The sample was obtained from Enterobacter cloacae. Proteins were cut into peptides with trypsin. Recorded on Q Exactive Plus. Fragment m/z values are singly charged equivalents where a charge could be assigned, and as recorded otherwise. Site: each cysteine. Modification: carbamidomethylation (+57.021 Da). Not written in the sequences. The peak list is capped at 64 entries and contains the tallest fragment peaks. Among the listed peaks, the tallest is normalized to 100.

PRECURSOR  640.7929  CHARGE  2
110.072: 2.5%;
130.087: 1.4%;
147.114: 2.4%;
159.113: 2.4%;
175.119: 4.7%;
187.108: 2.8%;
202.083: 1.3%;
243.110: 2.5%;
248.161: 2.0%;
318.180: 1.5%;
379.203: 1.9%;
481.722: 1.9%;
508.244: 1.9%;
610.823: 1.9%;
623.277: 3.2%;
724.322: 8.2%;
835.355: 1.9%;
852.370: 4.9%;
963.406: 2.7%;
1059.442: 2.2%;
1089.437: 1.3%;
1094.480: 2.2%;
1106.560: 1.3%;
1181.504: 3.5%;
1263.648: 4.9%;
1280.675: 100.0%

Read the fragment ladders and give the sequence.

For precursor m/z 640.7929 and charge 2+: neutral mass 1279.571 Da.

y series, read from the C-terminus, starting from water plus a proton (19.018):
y1 147.114: +128.096 = K
y2 248.161: +101.047 = T
y3 379.203: +131.042 = M
y4 508.244: +129.041 = E
y5 623.277: +115.033 = D
y6 724.322: +101.045 = T
y7 852.370: +128.048 = Q
y9 1094.480: +242.110 = a gap that fits E + L/I, or N + Q (order open)
y10 1181.504: +87.024 = S
Gap from the last y ion to MH+: 99.07 = V

Reading, N- to C-terminus: VS{242.110}QTDEMTK (unresolved stretches are given as masses).

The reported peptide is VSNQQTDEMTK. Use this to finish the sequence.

242.110 Da is NQ, whose residues add up to 242.102.
The whole peptide comes to 1279.571 Da, against 1279.571 measured.

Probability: 99%
Peaks accounted for:
  130.087 y(1)-NH3
  147.114 y(1)
  159.113 a(2)
  187.108 b(2)
  248.161 y(2)
  379.203 y(3)
  481.722 y(8)-H2O++
  508.244 y(4)
  623.277 y(5)
  724.322 y(6)
  835.355 y(7)-NH3
  852.370 y(7)
  963.406 y(8)-NH3
  1094.480 y(9)
  1181.504 y(10)